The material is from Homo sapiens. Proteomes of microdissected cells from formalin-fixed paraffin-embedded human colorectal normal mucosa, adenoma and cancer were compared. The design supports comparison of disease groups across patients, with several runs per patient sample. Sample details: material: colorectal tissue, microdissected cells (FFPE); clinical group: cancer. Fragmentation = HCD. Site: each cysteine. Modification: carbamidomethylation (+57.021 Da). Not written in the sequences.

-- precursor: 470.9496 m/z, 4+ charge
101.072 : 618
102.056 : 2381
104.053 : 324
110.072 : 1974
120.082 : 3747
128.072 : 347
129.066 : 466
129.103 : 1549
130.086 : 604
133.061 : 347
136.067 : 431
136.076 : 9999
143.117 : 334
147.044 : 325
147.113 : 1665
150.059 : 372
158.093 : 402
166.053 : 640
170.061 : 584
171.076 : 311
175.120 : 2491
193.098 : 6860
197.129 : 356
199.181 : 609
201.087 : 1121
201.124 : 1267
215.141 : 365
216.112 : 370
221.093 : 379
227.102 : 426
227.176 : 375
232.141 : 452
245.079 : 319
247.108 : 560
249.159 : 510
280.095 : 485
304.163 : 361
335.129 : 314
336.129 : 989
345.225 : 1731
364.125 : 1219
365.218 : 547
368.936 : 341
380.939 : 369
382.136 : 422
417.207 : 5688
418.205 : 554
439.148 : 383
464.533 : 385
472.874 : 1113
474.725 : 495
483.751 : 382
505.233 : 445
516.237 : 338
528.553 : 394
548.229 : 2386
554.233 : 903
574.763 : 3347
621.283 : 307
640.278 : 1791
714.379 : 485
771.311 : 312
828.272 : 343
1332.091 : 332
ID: GYEDHMAEDCRGDIGR - confident, 99%
Theoretical neutral mass: 1879.7577 Da | Intensity explained: 61% | Bonds covered: 9 of 15 | Organism: Homo sapiens | Neutral mass: 1879.769 Da
What each peak is: 136.076 -> immonium Y; 193.098 -> a2; 417.207 -> y7(2+); 574.763 -> y10(2+); 175.120 -> y1; 102.056 -> immonium E; 110.072 -> immonium H; 640.278 -> y11(2+); 345.225 -> y3; 364.125 -> internal EDH-H2O; 201.087 -> internal AE; 472.874 -> y12(3+); 554.233 -> y14(3+); 474.725 -> y8(2+); 232.141 -> y2; 382.136 -> internal EDH; 158.093 -> y1-NH3; 221.093 -> b2; 104.053 -> immonium M; 245.079 -> internal ED